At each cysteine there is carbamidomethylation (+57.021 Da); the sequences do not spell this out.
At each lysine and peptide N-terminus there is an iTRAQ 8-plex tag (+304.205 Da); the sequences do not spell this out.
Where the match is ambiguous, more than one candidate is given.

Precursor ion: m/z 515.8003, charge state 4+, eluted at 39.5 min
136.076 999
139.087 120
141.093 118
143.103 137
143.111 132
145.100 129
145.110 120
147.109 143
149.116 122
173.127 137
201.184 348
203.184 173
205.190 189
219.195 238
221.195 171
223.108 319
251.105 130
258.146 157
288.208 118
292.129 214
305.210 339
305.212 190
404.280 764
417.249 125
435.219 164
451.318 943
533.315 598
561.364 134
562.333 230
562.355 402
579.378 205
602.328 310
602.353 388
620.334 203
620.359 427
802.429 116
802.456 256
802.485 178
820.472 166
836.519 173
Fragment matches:
451.318  y1
579.378  y2
836.519  y5
404.280  b1
533.315  b2
620.359  b3
820.472  b5
561.364  y2-H2O
562.355  y2-NH3
602.353  b3-H2O
802.456  b5-H2O
223.108  internal SY-CO
251.105  internal SY
258.146  internal LSG
292.129  internal YQ
136.076  imm Y
305.212  intact tag
Rank 1: VESLSYQLSGLQK
Certainty: 99%
Chemical formula: C78[13C]14H154N22[15N]2O28; Monoisotopic mass: 2059.1775 Da; Mass error: -2.6 ppm; Share of listed intensity explained: 61%; Bonds covered: 7 of 12; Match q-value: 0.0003; Source protein: Lamin B2 (LMNB2, A0ABI7YKX7); Position in protein: 326-338; Precursor neutral mass: 2059.172 Da; Stretches of unproven order: L4-S5, Y6-L8, S9-L11

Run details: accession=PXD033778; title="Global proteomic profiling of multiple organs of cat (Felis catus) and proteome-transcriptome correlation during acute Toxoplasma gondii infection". Sample species: Felis catus. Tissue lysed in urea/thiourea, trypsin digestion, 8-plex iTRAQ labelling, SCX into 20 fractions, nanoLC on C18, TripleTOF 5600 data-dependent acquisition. Conditions of this sample: time: 7 days post-infection. Proteolysis was carried out with trypsin. The peptides were measured on TripleTOF 5600.